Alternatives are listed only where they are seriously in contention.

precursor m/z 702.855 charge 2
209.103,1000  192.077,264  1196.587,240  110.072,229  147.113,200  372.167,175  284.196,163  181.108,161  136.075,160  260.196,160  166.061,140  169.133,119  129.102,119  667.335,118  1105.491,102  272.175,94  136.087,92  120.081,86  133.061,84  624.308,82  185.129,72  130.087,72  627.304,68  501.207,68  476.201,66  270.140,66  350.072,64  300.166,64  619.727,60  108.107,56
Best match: AHYETTAEEILK - 99%
Modifications: none
Formula: C62H97N15O22
Intensity explained: 55%
Cleavages seen: 6 of 11
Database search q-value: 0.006
Precursor neutral mass: 1403.695 Da
Order not shown by the fragments: T5-I10
Peak identities: 110.072 is Imm-H | 129.102 is y1-H2O | 130.087 is y1-NH3 | 136.075 is Imm-Y | 147.113 is y1 | 181.108 is a2 | 209.103 is b2 | 260.196 is y2 | 372.167 is b3 | 501.207 is b4 | 667.335 is y11++

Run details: Cleavage enzyme: trypsin. Instrument: Q Exactive HF (fragmentation by HCD).